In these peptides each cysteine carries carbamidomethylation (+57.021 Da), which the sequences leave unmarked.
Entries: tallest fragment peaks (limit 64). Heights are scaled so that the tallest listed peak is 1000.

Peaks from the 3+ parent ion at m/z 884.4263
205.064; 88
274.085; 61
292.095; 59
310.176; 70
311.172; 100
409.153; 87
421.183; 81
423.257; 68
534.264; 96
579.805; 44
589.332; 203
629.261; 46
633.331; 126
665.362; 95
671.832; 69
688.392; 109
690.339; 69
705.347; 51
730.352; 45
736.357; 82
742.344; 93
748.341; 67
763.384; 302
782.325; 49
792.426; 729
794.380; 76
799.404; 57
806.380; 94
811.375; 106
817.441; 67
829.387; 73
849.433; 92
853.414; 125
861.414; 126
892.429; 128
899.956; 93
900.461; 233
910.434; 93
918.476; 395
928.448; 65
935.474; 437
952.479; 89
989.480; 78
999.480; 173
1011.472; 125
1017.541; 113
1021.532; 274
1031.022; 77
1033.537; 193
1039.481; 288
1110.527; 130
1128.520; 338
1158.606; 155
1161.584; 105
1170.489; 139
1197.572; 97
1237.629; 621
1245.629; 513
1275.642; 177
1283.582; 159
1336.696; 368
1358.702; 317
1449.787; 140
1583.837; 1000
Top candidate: M(ox)GSYPMVPGHEIVGYVTEVGANVTK
Certainty: good
PTMs: oxidation on M1
Theoretical neutral mass: 2650.2771 Da
Intensity explained: 30%
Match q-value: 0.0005
Order taken from the database: M1-G2, Y4-V7, P8-E11, G14-Y15, G20-K25
Identified fragments: b2 = 205.064 | b3-H2O = 274.085 | b3 = 292.095 | internal PGHEI = 534.264 | y6 = 589.332 | internal PGHEIV = 633.331 | y7 = 688.392 | b7 = 782.325 | y8 = 817.441 | y16-H2O^2+ = 849.433 | y9-H2O = 900.461 | y9 = 918.476 | y18^2+ = 935.474 | y10 = 1017.541 | y12 = 1237.629 | y13 = 1336.696 | y14 = 1449.787

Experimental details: The sample derives from Polytomella sp. SAG 198.80. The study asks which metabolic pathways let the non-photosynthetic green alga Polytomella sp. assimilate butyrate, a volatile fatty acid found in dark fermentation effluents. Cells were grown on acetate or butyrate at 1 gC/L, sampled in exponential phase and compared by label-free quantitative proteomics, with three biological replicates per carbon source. Sample details: strain: SAG 198.80; material: cells; medium: HBP medium with butyrate (1 gC/L); time: exponential growth phase. Proteins were digested with trypsin. The experiment used Q Exactive HF as its mass spectrometer.